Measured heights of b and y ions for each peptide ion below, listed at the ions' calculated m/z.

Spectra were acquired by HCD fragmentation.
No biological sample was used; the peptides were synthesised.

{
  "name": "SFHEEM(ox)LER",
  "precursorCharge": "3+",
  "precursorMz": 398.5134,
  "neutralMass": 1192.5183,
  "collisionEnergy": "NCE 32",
  "mass": [175.119,209.126,235.108,251.108,282.644,304.162,315.630,347.165,372.167,389.147,417.246,480.216,501.209,553.750,564.281,630.252,693.324,777.287,822.366],
  "h": [800,11,89,22,56,867,44,22,244,11,1000,189,233,22,78,322,56,67,67],
  "ion": ["y1","y3(2+)","b2","b4(2+)","y4(2+)","y2","b5(2+)","y5(2+)","b3","b6(2+)","y3","y7(2+)","b4","y8(2+)","y4","b5","y5","b6","y6"]
}

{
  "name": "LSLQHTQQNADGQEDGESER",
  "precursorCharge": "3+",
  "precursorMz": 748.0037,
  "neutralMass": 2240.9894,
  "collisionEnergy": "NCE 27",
  "mass": [175.119,201.123,304.162,314.207,391.194,404.719,411.167,442.266,468.749,475.197,503.707,520.236,525.770,561.289,577.258,579.325,596.739,618.802,647.313,653.761,692.285,711.342,717.790,775.863,781.819,808.431,821.327,832.343,833.377,900.873,936.490,949.386,964.902,1006.407,1021.444,1050.533,1064.960,1121.434,1192.471,1236.597,1293.618,1306.514,1421.677],
  "h": [80,150,50,10,250,10,30,40,140,60,40,70,390,400,530,90,50,340,170,40,840,150,50,120,10,220,1000,20,40,80,260,170,30,600,110,140,130,620,150,120,80,100,20],
  "ion": ["y1","b2","y2","b3","y3","b7(2+)","y7(2+)","b4","b8(2+)","y8(2+)","y9(2+)","y4","b9(2+)","b10(2+)","y5","b5","y11(2+)","b11(2+)","b12(2+)","y12(2+)","y6","b13(2+)","y13(2+)","b14(2+)","y14(2+)","b7","y7","y15(2+)","b15(2+)","y16(2+)","b8","y8","y17(2+)","y9","y18(2+)","b9","y19(2+)","y10","y11","b11","b12","y12","b13"]
}

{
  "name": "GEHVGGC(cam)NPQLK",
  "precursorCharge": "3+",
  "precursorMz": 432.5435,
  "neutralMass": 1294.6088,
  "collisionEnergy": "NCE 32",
  "mass": [147.113,187.071,212.103,243.158,260.197,269.124,324.130,388.255,423.199,437.216,454.688,480.220,485.308,537.242,599.351,697.272,811.315],
  "h": [230,20,20,290,250,40,550,90,300,20,20,160,1000,300,130,190,80],
  "ion": ["y1","b2","b4(2+)","y4(2+)","y2","b6(2+)","b3","y3","b4","y8(2+)","b9(2+)","b5","y4","b6","y5","b7","b8"]
}

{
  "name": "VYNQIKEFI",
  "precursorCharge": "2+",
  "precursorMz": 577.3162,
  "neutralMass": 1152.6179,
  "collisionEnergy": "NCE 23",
  "mass": [132.102,263.139,279.170,377.182,438.235,446.250,505.241,511.769,527.782,536.308,618.325,649.392,777.451,875.462,891.493,1022.531,1054.557],
  "h": [200,390,270,120,70,340,140,70,220,290,110,310,180,430,1000,340,210],
  "ion": ["y1","b2","y2","b3","b7(2+)","y7(2+)","b4","b8(2+)","y8(2+)","y4","b5","y5","y6","b7","y7","b8","y8"]
}

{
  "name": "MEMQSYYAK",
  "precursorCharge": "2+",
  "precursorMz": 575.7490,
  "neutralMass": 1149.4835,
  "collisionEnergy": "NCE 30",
  "mass": [147.113,218.150,261.090,381.213,392.131,445.707,544.277,631.309,759.367,890.408,1019.450],
  "h": [110,130,730,200,50,50,110,410,370,1000,460],
  "ion": ["y1","y2","b2","y3","b3","y7(2+)","y4","y5","y6","y7","y8"]
}

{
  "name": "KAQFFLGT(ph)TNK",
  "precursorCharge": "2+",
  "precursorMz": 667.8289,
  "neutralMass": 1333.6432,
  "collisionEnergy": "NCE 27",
  "mass": [147.113,200.139,261.156,328.198,362.203,475.266,600.239,622.335,713.323,735.419,860.391,1007.460,1206.555],
  "h": [843,737,632,448,395,1000,526,684,369,1000,763,790,684],
  "ion": ["y1","b2","y2","b3","y3","b4","y5","b5","y6","b6","y7","y8","y10"]
}

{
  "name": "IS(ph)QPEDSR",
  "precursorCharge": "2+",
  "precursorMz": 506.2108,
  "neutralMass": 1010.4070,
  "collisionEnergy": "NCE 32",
  "mass": [175.119,262.151,281.090,302.140,377.178,506.221,603.273,731.332,898.330],
  "h": [50,550,30,310,70,100,1000,50,40],
  "ion": ["y1","y2","b2","y5(2+)","y3","y4","y5","y6","y7"]
}

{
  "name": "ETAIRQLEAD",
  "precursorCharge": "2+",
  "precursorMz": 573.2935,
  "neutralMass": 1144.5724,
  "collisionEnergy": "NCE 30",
  "mass": [134.045,205.082,471.256,506.775,699.378,731.368,812.462,915.489,941.505,1012.542],
  "h": [654,1000,231,231,154,385,308,654,846,269],
  "ion": ["y1","y2","b8(2+)","b9(2+)","b6","y6","b7","y8","b8","b9"]
}

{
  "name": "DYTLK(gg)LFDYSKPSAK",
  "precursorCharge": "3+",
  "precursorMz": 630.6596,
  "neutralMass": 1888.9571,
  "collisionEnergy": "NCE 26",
  "mass": [147.113,279.098,380.145,390.716,402.235,448.230,493.229,521.764,530.330,578.306,617.362,699.375,735.367,755.917,780.425,806.441,848.451,887.972,895.452,995.520,1042.520,1110.547,1155.604],
  "h": [40,180,110,80,90,50,10,80,30,170,80,400,80,380,70,1000,40,10,90,20,70,20,50],
  "ion": ["y1","b2","b3","y7(2+)","y4","y8(2+)","b4","y9(2+)","y5","y10(2+)","y6","y11(2+)","b5","y12(2+)","y7","y13(2+)","b6","y14(2+)","y8","b7","y9","b8","y10"]
}